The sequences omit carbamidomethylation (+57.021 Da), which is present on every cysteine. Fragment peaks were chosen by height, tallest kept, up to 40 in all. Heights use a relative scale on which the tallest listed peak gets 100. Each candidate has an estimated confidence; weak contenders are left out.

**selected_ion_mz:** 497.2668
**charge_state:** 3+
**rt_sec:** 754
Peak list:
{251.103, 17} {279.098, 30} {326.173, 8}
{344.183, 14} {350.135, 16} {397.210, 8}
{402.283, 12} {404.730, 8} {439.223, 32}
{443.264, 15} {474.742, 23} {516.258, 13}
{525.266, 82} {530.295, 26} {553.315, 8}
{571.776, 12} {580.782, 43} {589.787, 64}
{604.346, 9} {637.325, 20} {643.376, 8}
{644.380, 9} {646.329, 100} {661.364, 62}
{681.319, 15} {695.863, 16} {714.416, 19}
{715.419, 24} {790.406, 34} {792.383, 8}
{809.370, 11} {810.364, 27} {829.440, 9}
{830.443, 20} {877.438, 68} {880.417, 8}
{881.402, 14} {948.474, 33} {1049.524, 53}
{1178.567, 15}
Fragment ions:
326.173,internal IET-18
344.183,internal IET
402.283,y3
439.223,y8^2+
474.742,y9^2+
516.258,y10-18^2+
525.266,y10^2+
580.782,y11-18^2+
589.787,y11^2+
604.346,y5
637.325,y12-18^2+
646.329,y12^2+
661.364,y6
695.863,y13^2+
790.406,y7
877.438,y8
948.474,y9
1049.524,y10
1178.567,y11
Assignment: VVIETASEGSDVKR (very strong, 99%)
Modifications: none
Chemical formula: C62H108N18O24
Calculated mass: 1488.7784 Da
Precursor mass error: +0.1 ppm
Intensity explained: 69%
Bond coverage: 10 of 13
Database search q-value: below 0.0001
Species: Myxococcus xanthus
Precursor neutral mass: 1488.779 Da
Order not shown by the fragments: S10-D11, V12-R14
Probable second peptide in the scan: YDAISPQAK, 2+, precursor 496.76. Ions: b2 279.098, b3 350.135, y4 443.264, y5 530.295, y6 643.376, y7 714.416, y8 829.440

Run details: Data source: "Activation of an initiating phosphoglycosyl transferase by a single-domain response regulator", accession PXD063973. Organism of origin: Myxococcus xanthus DK 1622. Recorded for this sample: strain: DK1622 background; material: cells. The peptides result from digestion with trypsin. Acquisition details: instrument Orbitrap Exploris 480, fragmentation HCD.